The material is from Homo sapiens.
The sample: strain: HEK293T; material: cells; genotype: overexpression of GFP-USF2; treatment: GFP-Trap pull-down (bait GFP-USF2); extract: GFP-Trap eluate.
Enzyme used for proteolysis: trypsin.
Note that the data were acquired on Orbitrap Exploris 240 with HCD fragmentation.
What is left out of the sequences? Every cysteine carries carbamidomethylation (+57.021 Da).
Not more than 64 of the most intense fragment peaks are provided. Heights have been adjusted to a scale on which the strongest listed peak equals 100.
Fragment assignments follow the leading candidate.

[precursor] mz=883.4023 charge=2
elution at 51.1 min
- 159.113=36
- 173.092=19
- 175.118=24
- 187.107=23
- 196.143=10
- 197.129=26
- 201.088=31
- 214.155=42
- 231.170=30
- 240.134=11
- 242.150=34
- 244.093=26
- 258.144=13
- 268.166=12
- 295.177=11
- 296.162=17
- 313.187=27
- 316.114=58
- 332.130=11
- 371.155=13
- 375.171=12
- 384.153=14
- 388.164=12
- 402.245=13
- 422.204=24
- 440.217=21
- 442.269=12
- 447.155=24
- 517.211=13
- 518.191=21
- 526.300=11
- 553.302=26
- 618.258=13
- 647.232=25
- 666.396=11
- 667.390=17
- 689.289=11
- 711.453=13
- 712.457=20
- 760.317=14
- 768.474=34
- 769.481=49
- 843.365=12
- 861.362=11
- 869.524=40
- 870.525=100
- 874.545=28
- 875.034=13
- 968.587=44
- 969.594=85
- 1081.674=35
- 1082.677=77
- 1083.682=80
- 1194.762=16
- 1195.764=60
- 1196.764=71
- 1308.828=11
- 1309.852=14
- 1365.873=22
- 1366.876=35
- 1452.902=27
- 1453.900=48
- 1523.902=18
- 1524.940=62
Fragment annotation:
b3	316.114
b2	201.088
y2	231.170
b6	647.232
b4	447.155
b5	518.191
a2	173.092
b7	760.317
b8	861.362
Best match: AEDMAELTCLNEASVL
Certainty: strong, 90%
Close rivals: nothing close
PTMs: only the fixed ones
Mass error: -0.5 ppm
Explained intensity: 13%
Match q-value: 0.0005
Organism: Homo sapiens
Cleavage: one end was not made by the enzyme
Order not fixed by the main ion series: A1-E2, C9-S14, V15-L16